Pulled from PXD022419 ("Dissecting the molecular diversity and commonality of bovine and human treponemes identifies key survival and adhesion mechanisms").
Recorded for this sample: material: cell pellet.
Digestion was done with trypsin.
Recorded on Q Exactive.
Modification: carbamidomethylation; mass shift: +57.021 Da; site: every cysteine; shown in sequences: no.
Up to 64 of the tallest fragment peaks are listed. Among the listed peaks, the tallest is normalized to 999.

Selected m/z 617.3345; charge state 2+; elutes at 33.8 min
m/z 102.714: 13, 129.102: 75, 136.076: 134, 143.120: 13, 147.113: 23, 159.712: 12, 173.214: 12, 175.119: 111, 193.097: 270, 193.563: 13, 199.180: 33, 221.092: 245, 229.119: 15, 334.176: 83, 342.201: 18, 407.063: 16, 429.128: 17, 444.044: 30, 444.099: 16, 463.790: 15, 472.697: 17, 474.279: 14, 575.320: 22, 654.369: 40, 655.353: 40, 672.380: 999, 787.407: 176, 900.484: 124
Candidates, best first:
- GYIIDPTNGKR (confidence 99%)
Chemical formula: C54H88N16O17; Calculated mass: 1232.6513 Da; Precursor error: +2.5 ppm; Cleavages seen: 7 of 10; Protein match: DUF2147 domain-containing protein (FUT82_13195, A0A0B7GRJ3); Residues: 108-118; Observed mass: 1232.654 Da; Order not fixed by the main ion series: G1-Y2, N8-K10
Identified fragments:
136.08	imm. Y
175.12	y1
193.10	a2
221.09	b2
229.12	int. ID
334.18	b3
342.20	int. IID
474.28	y4
575.32	y5
654.37	y6-H2O
655.35	y6-NH3
672.38	y6
787.41	y7
900.48	y8